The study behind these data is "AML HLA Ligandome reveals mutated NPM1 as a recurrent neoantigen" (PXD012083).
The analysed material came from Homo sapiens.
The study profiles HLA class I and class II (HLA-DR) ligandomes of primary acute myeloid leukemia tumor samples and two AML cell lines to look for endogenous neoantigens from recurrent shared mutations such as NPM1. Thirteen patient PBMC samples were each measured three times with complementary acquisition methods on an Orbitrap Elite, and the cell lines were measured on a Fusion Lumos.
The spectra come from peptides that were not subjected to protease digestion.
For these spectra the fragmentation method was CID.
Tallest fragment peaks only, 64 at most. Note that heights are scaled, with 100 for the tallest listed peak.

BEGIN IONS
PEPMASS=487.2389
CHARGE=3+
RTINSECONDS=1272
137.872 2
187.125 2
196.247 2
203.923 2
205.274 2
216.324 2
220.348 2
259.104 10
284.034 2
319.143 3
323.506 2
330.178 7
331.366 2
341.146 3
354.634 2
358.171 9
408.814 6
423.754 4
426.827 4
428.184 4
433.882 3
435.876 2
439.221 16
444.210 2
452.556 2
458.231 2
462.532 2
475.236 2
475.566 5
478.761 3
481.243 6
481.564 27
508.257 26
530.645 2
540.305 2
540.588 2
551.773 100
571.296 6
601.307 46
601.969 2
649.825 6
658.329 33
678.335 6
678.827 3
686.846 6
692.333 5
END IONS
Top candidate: SGNVSPGTRREYH
Certainty: 0.99
PTMs: none; Molecular formula: C60H94N22O21; Monoisotopic mass: 1458.6964 Da; Precursor error: -1.0 ppm; Share of listed intensity explained: 74%; Backbone bonds with an ion: 6 of 12; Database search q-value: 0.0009; Source protein: Fibrinogen alpha chain (FGA, P02671); Measured neutral mass: 1458.695 Da; Order taken from the database: P6-E11, Y12-H13
Peak assignments: y2 (319.143) | y8^2 (508.257) | y9^2 (551.773) | y10^2 (601.307) | y11^2 (658.329) | y11^3 (439.221) | y12^2 (686.846) | y12^3 (458.231) | b3 (259.104) | b4 (358.171) | b4-17 (341.146) | a4 (330.178) | precursor-17^3 (481.564)